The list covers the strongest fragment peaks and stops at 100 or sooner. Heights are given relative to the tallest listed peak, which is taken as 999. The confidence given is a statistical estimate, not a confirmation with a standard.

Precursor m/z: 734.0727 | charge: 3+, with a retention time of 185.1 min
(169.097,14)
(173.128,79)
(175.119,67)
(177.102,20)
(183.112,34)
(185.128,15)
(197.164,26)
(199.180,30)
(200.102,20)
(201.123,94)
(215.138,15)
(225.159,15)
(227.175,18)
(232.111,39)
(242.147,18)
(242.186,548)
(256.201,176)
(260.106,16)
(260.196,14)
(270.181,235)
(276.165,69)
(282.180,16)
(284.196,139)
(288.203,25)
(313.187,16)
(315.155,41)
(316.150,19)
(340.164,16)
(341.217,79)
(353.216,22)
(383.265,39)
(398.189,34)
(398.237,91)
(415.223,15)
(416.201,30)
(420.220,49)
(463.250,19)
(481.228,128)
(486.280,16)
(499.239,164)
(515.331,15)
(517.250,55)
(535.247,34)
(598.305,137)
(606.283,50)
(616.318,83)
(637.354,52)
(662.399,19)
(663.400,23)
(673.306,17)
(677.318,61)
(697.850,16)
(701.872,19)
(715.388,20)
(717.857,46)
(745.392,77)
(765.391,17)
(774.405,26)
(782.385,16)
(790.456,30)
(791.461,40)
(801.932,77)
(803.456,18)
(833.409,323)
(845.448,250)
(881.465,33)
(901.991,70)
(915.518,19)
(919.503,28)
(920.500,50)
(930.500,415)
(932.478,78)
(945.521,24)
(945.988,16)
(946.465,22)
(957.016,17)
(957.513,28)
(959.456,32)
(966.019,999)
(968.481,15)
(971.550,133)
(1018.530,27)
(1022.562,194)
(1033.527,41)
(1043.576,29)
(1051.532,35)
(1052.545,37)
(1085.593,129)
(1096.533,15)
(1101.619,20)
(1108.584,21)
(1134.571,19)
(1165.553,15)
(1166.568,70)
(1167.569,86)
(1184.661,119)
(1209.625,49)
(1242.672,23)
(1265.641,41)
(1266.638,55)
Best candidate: (+57.02)-VLAGLSISEVRPINFAAETR
How sure: 0.75
Other contenders: other (prob. 0.25)
Observed mass: 2199.196 Da
Annotation: 173.128 int LS-28; 175.119 y_1; 183.112 int LS-18; 185.128 int LA; 201.123 int LS; 242.186 a_2; 270.181 b_2; 276.165 y_2; 316.150 int SEV; 341.217 b_3; 398.237 b_4; 637.354 y_11^2+; 677.318 y_6-17; 701.872 y_12^2+; 745.392 y_13^2+; 801.932 y_14^2+; 845.448 y_15^2+; 901.991 y_16^2+; 930.500 y_17^2+; 957.016 y_18-18^2+; 957.513 y_18-17^2+; 966.019 y_18^2+; 1018.530 y_9; 1022.562 y_19^2+

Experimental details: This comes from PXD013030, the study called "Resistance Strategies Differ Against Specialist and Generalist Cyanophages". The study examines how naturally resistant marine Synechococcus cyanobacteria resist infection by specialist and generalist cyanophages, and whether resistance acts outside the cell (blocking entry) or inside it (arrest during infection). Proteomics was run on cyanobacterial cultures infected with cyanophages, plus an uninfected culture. Sample details: organism: Synechococcus; treatment: cyanophage infection. Peptides were generated by digestion with trypsin. Run on Q Exactive, fragmented with HCD.